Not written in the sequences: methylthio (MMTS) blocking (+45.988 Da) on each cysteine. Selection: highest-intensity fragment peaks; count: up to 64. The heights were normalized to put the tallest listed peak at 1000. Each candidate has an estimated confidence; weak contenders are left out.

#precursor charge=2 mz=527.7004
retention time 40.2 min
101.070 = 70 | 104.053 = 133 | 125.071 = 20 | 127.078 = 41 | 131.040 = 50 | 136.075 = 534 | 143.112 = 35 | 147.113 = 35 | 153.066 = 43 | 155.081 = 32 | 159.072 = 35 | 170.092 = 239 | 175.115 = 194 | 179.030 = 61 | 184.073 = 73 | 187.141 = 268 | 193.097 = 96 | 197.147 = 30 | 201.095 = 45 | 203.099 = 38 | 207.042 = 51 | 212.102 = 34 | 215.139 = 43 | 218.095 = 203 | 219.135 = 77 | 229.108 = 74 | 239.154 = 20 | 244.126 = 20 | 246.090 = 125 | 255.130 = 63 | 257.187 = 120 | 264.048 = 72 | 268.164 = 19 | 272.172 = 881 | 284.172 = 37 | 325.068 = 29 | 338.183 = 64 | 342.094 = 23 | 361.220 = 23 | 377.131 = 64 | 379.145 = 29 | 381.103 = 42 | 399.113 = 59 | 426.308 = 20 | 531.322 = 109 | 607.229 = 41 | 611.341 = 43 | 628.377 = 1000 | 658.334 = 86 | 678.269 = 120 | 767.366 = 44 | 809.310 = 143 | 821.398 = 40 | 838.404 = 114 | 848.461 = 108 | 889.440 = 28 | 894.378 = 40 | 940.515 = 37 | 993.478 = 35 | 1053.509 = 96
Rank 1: NMMAACDPR - firm, 99%
Mods: only the fixed ones
Calculated mass: 1053.3864 Da
Mass error: -0.2 ppm
Explained intensity: 27%
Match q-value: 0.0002
Residues whose order the peaks leave open: N1-M2, A5-D7, P8-R9
Fragment matches:
imm. M: 104.053
a2: 218.095
b2: 246.090
y2: 272.172
b3: 377.131
y5: 607.229
y6: 678.269
y7: 809.310

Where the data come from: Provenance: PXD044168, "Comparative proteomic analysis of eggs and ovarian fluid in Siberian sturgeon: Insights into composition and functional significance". This sample is of Acipenser baerii origin. Comparative proteomic study of eggs and ovarian fluid collected from the same five hormonally stimulated Siberian sturgeon females in the spawning season. The aim was to characterise the protein composition of both materials and identify differentially abundant proteins and their functions. Egg proteins extracted in urea/CHAPS lysis buffer; FASP digestion with TCEP/MMTS and trypsin; Evosep One 88 min gradient on C18 AQ column; Orbitrap Exploris 480 data-dependent acquisition, top 40, HCD NCE 30%. enzyme=trypsin. Instrument | Orbitrap Exploris 480.